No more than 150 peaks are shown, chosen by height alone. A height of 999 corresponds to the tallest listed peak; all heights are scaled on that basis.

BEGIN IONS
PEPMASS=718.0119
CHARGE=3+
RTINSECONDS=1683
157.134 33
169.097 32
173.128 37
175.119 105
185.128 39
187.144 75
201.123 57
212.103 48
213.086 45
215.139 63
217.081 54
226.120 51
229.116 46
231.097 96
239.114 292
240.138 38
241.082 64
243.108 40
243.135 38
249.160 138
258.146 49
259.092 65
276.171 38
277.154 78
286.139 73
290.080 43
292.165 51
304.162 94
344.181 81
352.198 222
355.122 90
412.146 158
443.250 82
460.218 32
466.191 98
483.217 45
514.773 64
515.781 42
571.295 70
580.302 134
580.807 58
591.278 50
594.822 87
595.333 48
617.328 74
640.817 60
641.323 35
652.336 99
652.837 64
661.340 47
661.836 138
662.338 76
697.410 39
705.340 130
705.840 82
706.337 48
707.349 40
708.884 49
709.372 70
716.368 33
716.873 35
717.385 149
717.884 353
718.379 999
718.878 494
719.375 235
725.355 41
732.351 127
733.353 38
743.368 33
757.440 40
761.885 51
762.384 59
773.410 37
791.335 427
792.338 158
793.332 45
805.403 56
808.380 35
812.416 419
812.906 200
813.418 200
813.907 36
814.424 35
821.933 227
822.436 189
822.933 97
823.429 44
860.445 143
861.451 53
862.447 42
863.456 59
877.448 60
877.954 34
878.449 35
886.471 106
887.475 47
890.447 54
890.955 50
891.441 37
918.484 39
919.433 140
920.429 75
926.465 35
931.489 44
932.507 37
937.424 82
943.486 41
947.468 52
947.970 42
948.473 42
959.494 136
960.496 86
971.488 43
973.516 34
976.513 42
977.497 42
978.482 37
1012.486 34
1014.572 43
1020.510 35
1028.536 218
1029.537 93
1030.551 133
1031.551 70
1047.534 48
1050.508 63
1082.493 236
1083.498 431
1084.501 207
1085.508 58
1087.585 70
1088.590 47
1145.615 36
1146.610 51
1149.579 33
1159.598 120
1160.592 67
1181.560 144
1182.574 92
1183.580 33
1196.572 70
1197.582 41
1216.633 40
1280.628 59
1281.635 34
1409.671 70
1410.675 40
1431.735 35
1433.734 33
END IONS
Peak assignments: y1 +R at 175.119; y2 +T at 276.171; y6 at 791.335; y7 +K at 919.433; y7 2+ at 460.218; y8 +Y at 1082.493; y9 +V at 1181.560; y9 2+ at 591.278; y10 +V at 1280.628; y10 2+ at 640.817; y11 +E at 1409.671; y11 2+ at 705.340; y12 2+ +I at 761.885; y15 2+ +GVT at 890.447; y16 2+ +N at 947.468; b2 +EE at 259.092; b2-H2O at 241.082; b3-H2O at 355.122; b4-H2O at 412.146; b7-H2O at 725.355; a2 at 231.097; internal GVT at 258.146; internal TIE at 344.181; internal VTIE at 443.250; y10 2+ iso1 at 641.323; y11 2+ iso1 at 705.840; y11 2+ iso2 at 706.337; y12 2+ iso1 at 762.384; y6 iso1 at 792.338; y15 2+ iso1 at 890.955; y7 iso1 at 920.429; y16 2+ iso1 at 947.970; y16 2+ iso2 at 948.473; y10 iso1 at 1281.635; y11 iso1 at 1410.675
What it could be: {"EENGVTIEVVYKPEEC[+57.0215]TR": "firm"}
Formula: C91H146N24O34S
Intensity explained: 22%
Bonds covered: 11 of 17
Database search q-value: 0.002
Cleavage: one end was not made by the enzyme

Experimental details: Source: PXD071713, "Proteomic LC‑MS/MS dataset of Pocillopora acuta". The biological material was derived from Pocillopora acuta. Sample conditions: material: whole larvae (pool of 10); time: planula larva. Proteolysis was carried out with trypsin. Data were collected with HCD fragmentation on Q Exactive HF.